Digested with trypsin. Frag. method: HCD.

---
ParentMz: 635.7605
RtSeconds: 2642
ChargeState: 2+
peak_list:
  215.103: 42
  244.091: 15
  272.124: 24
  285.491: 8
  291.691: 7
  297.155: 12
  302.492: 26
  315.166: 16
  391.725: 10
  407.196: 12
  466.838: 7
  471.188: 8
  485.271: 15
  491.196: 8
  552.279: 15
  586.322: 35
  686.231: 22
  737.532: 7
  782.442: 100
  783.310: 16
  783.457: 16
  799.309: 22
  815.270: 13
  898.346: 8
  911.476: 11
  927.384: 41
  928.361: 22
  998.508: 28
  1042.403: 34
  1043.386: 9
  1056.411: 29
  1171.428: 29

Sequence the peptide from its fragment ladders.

For the precursor at m/z 635.7605 in charge state 2+, the neutral mass is 1269.506 Da.

The y-ion series, read from the C-terminus, with a start of 19.018 (water plus a proton):
y? 407.196: +388.178 = residues not identified by this step
y? 815.270: +408.074 = C(+305.07)
y? 928.361: +113.091 = L/I
y? 1056.411: +128.050 = a gap (could be Q, or A + G, in either order)
y? 1171.428: +115.017 = D
From the final y ion to the full peptide (MH+): 99.09 = V

Take a proton (1.007) as the start and read the b series from the N-terminus:
b2 215.103: +214.096 = a gap (could be D + V, in either order)
b3 272.124: +57.021 = G

Between the cleavages of b 272.124 and y 928.361, by the precursor mass: 71.04 = A

Together the steps give VDGALC(gsh)<gap 388.178>, with each open stretch written as its mass. L = Leu or Ile.

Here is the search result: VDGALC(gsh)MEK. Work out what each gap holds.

MEK weighs 388.178, for the gap of 388.178.
The whole peptide comes to 1269.504 Da, against 1269.506 measured.

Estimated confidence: 90%
Peak identities: b(2) at 215.103 | int DGA at 244.091 | b(3) at 272.124 | y(3) at 407.196 | y(6)-H2O++ at 491.196 | y(4) at 815.270 | y(5) at 928.361 | y(7) at 1056.411 | y(8) at 1171.428